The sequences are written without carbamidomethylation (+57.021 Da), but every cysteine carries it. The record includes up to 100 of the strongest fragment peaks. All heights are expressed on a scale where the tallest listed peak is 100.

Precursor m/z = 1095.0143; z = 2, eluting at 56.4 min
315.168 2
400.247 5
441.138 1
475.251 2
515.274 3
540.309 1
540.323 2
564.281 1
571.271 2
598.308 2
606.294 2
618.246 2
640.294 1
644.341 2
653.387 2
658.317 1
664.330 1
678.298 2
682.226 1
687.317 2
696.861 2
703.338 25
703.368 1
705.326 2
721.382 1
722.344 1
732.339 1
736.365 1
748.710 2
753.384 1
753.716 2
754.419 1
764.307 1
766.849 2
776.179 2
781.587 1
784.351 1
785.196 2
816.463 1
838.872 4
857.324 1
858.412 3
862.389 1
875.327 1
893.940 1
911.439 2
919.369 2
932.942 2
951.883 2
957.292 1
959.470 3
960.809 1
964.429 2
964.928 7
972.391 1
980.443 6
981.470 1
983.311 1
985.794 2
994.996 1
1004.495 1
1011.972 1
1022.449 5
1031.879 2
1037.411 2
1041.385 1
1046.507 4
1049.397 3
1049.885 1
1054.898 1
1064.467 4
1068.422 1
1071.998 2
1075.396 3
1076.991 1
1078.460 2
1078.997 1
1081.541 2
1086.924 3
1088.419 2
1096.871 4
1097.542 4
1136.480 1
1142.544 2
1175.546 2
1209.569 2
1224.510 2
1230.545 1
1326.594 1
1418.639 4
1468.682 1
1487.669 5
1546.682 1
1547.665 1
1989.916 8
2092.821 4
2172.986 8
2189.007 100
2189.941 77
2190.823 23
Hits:
* SINISQQSTSYGGYPMDNVK	0.90
Modifications: none | Molecular formula: C93H145N25O34S | Calculated mass: 2188.0106 Da | Precursor mass error: +1.6 ppm | Share of listed intensity explained: 37% | Backbone bonds with an ion: 10 of 19 | Observed mass: 2188.014 Da
Peak identities: b3 (315.168); y4 (475.251); b5 (515.274); y5 (606.294); y6 (703.338); b7-H2O (753.384); b9 (959.470); y9 (980.443); b10 (1046.507); b11 (1209.569); y11 (1230.545); y13 (1418.639); b14-H2O (1468.682); y14 (1546.682); prec (2189.007)

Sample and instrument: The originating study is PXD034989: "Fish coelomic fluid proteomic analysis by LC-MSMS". Peptides were generated by digestion with trypsin. These spectra were measured on timsTOF Pro.